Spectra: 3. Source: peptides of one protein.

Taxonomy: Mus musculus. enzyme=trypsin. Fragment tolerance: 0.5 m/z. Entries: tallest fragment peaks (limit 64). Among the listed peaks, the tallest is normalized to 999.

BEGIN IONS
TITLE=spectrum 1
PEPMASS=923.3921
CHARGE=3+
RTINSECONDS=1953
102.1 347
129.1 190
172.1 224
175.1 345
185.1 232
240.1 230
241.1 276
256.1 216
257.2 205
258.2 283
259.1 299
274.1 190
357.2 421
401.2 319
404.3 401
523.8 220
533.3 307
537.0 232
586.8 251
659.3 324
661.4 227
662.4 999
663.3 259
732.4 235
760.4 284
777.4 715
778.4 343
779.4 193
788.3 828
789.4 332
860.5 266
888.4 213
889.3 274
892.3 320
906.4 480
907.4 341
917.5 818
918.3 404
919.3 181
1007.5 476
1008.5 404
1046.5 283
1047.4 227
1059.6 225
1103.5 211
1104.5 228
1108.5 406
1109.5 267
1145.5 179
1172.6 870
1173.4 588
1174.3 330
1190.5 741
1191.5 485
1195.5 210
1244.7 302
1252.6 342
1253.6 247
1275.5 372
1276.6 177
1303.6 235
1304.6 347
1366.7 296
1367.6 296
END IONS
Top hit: REDEEEEEGSIVNGSTTEDEEQTR - 0.99
Peaks accounted for:
ion	m/z
y5	662.4
b6	788.3
b10	1190.5
y6	777.4
b10+i	1191.5
y7	906.4
y8	1007.5
y9	1108.5
y3	404.3
y1	175.1
y6+i	778.4
y11	1252.6
y7+i	907.4
b6+i	789.4
b5	659.3
b3	401.2
y4	533.3
y2-NH3	259.1
y12+i	1367.6
y12	1366.7
y6-NH3 or a6	760.4
a2 or y2-H2O	258.2
b8	1046.5
y7-NH3 or a7	889.3
y9+i	1109.5
y5+i	663.3
y11+i	1253.6
b11	1303.6
b8+i	1047.4
b8^2	523.8
y7-H2O	888.4
b9	1103.5
y10	1195.5
a1	129.1

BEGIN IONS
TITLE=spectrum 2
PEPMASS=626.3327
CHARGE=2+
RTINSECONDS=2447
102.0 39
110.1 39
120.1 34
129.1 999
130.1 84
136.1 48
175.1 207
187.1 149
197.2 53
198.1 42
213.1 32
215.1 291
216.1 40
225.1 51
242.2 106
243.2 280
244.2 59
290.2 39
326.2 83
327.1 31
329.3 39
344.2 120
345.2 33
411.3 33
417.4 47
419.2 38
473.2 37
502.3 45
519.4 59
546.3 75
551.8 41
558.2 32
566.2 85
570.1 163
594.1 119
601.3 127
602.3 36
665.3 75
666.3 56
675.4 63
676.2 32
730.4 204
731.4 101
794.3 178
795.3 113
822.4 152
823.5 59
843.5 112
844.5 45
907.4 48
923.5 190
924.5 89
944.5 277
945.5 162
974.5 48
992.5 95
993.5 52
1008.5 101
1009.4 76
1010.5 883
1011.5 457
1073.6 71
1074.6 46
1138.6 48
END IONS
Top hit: LKSTFEELER - 0.99
Peaks accounted for:
ion	m/z
y8	1010.5
y8+i	1011.5
y1	175.1
y7	923.5
y9^2	570.1
y6	822.4
b2	242.2
y8-H2O	992.5
y7+i	924.5
y4	546.3
y5	675.4
y6+i	823.5
b2-NH3	225.1
y9	1138.6
y3	417.4
b3	329.3
imm(F)	120.1
y5+i	676.2

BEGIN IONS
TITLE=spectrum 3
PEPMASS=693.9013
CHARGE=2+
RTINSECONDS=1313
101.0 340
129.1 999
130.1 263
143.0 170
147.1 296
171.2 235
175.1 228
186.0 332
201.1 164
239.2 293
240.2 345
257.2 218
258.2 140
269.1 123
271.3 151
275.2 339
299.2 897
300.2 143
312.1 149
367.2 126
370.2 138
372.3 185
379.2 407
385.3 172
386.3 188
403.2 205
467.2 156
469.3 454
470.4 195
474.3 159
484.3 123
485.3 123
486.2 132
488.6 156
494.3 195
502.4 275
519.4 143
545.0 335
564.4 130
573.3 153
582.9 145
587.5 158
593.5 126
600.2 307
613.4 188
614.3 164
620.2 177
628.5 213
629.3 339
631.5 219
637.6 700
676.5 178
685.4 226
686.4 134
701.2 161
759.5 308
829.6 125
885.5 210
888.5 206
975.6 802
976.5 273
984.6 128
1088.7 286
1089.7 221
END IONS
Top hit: IGQLSEKEVQKK - 0.99
Peaks accounted for:
ion	m/z
y1-H2O	129.1
b3	299.2
y8	975.6
y11^2	637.6
y2	275.2
y9^2	545.0
y6	759.5
y1	147.1
y9	1088.7
y4	502.4
y8+i	976.5
b2	171.2
y9+i	1089.7
y5	631.5
y2-H2O	257.2
b8	885.5
y7	888.5
y3	403.2
y5-H2O	613.4
y3-NH3	386.3
y3-H2O	385.3
y8^2	488.6
a3	271.3
b9	984.6

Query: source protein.
Nexilin (Nexn, Q7TPW1).

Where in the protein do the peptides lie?
LKSTFEELER (178-187), IGQLSEKEVQKK (386-397), REDEEEEEGSIVNGSTTEDEEQTR (486-509).

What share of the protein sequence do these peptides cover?
That is 46 of 607 residues, so 8%.